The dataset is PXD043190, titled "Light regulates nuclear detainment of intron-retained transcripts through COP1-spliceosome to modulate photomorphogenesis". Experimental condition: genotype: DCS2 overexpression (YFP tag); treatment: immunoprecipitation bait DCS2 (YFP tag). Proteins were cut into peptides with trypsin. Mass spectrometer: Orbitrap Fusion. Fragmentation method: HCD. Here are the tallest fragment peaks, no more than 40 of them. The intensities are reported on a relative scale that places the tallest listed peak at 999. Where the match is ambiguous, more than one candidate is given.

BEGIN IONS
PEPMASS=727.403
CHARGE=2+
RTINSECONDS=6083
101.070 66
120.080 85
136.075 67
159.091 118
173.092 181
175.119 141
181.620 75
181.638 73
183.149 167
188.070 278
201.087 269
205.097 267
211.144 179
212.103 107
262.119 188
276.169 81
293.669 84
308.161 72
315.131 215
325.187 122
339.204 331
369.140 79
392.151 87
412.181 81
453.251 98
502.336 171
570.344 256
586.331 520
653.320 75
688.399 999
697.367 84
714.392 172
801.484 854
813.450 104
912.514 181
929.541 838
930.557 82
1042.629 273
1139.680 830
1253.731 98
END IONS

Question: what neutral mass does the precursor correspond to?
Using (m/z − 1.00728) × 2, the mass is 1452.791 Da.

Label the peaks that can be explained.
  175.119 y1 +R
  276.169 y2 +T
  502.336 y4 +LL
  688.399 y6 +GE
  801.484 y7 +I
  929.541 y8 +Q
  1042.629 y9 +L
  1139.680 y10 +P
  570.344 y10^2
  1253.731 y11 +N
  201.087 b2 +AE
  315.131 b3 +N
  412.181 b4 +P
  653.320 b6 +LQ
  912.514 y8-NH3
  173.092 a2
  183.149 int. PL-CO
  211.144 int. PL
  212.103 int. NP
  325.187 int. NPL
  339.204 int. PLQ
  101.070 Imm-Q

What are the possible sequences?
AENPLQIGELLTR (firm, 99%)

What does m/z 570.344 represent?
m/z 570.344 corresponds to y10^2, i.e. the last 10 residues (PLQIGELLTR), charge 2+.

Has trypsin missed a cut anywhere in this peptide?
No.

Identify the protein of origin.
Cell division protein FtsZ homolog 1, chloroplastic (FTSZ1, Q42545), residues 117 to 129.